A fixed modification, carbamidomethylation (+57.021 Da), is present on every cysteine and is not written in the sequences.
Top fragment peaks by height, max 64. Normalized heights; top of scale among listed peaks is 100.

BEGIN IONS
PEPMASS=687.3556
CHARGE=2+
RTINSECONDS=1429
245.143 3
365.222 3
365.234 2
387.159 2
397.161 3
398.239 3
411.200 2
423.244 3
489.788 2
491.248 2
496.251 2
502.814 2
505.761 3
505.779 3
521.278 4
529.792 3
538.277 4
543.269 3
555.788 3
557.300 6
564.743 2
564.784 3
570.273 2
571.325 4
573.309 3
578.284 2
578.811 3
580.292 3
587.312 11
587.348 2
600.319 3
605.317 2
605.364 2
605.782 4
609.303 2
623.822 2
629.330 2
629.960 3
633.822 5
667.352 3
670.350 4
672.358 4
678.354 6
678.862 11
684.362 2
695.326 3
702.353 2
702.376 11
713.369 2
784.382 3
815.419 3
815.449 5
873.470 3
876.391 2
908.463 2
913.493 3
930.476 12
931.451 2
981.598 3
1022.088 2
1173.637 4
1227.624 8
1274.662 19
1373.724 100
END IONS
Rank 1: VTDKDLEAHFAK
Est. probability: 0.99
Elemental formula: C61H96N16O20; Calculated mass: 1372.6987 Da; Mass error: -1.5 ppm; Explained intensity: 61%; Cleavages seen: 9 of 11; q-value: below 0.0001; Precursor neutral mass: 1372.697 Da; Order not fixed by the main ion series: A8-H9, F10-A11
Peak identities:
| m/z | ion |
|---|---|
| 365.222 | y3+ |
| 496.251 | b9-H2O++ |
| 521.278 | y9-NH3++ |
| 529.792 | y9++ |
| 570.273 | b10-NH3++ |
| 573.309 | y5+ |
| 578.284 | y10-H2O++ |
| 587.312 | y10++ |
| 605.782 | b11-NH3++ |
| 672.358 | b6+ |
| 678.354 | precursor-H2O++ |
| 678.862 | precursor-NH3++ |
| 684.362 | y6-H2O+ |
| 702.353 | y6+ |
| 784.382 | b7-NH3+ |
| 815.449 | y7+ |
| 930.476 | y8+ |
| 1227.624 | b11+ |
| 1274.662 | y11+ |
| 1373.724 | precursor+ |

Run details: Taxon: Arabidopsis thaliana. Sample conditions: material: seedlings; time: 10 days; extract: anti-GFP immunoprecipitation. Proteins were digested with trypsin. Recorded with CID fragmentation (instrument: timsTOF Pro).